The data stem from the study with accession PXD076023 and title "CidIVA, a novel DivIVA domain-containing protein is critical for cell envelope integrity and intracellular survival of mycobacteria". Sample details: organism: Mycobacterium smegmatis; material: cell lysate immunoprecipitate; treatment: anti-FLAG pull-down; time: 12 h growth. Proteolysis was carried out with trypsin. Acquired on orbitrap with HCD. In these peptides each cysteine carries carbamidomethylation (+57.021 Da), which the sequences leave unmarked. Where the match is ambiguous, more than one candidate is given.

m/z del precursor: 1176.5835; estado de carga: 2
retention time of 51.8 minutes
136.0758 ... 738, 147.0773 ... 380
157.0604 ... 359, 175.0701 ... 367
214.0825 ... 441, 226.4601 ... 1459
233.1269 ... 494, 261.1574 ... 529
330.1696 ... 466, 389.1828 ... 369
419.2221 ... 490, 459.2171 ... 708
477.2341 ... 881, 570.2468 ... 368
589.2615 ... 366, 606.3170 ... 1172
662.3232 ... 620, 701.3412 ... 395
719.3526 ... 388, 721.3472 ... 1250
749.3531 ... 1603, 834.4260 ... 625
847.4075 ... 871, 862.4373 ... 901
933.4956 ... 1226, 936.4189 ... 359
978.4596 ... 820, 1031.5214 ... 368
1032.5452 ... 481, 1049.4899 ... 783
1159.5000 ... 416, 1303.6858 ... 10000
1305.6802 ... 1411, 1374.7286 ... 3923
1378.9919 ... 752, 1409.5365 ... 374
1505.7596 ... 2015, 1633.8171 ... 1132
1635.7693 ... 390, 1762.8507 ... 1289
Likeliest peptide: FLSELEQMAPSSVVIDTAATSR [90%]
PTMs: none; Precursor error: -6.6 ppm; Matched intensity: 69%; Backbone bonds with an ion: 11 of 21
Identified fragments:
SS-28 internal: 147.0773
SS-18 internal: 157.0604
SS internal: 175.0701
b(2): 261.1574
b(4)-18: 459.2171
b(4): 477.2341
y(6): 606.3170
b(6)-18: 701.3412
b(6): 719.3526
y(7): 721.3472
y(8): 834.4260
b(7): 847.4075
y(9): 933.4956
b(8): 978.4596
b(9): 1049.4899
y(13): 1303.6858
y(14): 1374.7286
y(15): 1505.7596
y(16): 1633.8171
y(17): 1762.8507